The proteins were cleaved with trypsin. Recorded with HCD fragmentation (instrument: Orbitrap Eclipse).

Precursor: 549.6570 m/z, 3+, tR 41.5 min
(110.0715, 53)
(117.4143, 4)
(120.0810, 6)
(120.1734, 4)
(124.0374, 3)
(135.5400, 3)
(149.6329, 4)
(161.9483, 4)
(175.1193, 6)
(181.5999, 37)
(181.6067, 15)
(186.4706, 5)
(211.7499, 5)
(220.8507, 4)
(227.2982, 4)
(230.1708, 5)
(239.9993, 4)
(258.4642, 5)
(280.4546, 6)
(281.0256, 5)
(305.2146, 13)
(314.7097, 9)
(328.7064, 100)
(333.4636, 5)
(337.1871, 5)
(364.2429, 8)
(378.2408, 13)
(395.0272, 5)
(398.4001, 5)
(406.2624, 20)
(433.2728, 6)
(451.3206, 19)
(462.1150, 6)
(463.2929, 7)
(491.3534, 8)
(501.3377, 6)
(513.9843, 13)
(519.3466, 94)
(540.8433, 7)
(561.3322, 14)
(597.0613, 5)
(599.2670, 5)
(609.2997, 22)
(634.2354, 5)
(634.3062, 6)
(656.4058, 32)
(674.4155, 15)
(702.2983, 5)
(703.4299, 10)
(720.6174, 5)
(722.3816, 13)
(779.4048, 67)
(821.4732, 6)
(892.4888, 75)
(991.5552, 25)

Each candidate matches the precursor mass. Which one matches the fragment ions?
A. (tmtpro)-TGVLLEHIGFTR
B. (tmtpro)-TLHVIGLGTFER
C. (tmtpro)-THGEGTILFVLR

(tmtpro)-TLHVIGLGTFER, choice B. Match counts for b and y ions: 2 for A, 12 for B and 2 for C.

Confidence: confident
Fragment ions:
- b3++, 328.7064
- b2, 519.3466
- y8, 892.4888
- y7, 779.4048
- imm H, 110.0715
- b3, 656.4058
- y9, 991.5552
- y5, 609.2997
- b1, 406.2624
- y6, 722.3816
- cleaved tag, 305.2146
- b4++, 378.2408
- a2, 491.3534
- b6++, 463.2929
- y1, 175.1193
- imm F, 120.0810
- b2-H2O, 501.3377